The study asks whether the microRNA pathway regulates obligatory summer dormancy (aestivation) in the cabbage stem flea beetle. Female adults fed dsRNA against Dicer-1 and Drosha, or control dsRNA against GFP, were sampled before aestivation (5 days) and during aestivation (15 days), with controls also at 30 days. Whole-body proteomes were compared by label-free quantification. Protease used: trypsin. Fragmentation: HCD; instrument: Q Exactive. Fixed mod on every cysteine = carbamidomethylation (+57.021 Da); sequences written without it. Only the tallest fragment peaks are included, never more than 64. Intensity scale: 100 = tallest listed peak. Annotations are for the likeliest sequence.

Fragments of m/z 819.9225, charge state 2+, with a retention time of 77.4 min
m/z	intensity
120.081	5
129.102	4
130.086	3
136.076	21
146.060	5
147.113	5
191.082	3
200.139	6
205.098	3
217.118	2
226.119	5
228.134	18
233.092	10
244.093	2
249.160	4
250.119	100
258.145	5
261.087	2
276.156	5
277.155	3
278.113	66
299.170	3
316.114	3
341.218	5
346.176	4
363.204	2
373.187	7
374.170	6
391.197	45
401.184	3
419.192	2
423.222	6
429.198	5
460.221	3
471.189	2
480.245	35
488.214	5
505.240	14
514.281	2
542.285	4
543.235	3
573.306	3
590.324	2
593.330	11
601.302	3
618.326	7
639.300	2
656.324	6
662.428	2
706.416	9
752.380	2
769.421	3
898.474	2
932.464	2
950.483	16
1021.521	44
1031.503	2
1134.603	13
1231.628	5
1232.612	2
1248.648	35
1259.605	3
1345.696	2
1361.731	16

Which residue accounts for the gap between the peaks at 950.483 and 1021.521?
A residue mass of 71.037, that of alanine (A), matches the observed gap of 71.038.

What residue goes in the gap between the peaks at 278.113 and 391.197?
The gap amounts to 113.084; the matching residue is leucine or isoleucine (L/I) at residue mass 113.084.

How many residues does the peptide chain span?
Its length is 14 residues.

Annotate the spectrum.
120.081 F immonium, 129.102 y1-H2O, 130.086 y1-NH3, 136.076 Y immonium, 147.113 y1, 200.139 int IN-CO, 205.098 int GF, 228.134 int IN, 249.160 int YI-CO, 250.119 a2, 258.145 y2-H2O, 261.087 b2-NH3, 276.156 y2, 277.155 int YI, 278.113 b2, 299.170 int NIA, 316.114 int AED, 341.218 int INI, 363.204 a3, 373.187 b3-H2O, 374.170 b3-NH3, 391.197 b3, 423.222 y3, 429.198 int IAED, 480.245 y4, 488.214 b4-NH3, 505.240 b4, 593.330 y5, 601.302 b5-NH3, 618.326 b5, 706.416 y6, 932.464 y8-H2O, 950.483 y8, 1021.521 y9, 1134.603 y10, 1231.628 y11-NH3, 1248.648 y11, 1361.731 y12

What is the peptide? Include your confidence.
NYINIAEDLIGFEK, probability 99%

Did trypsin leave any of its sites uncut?
None.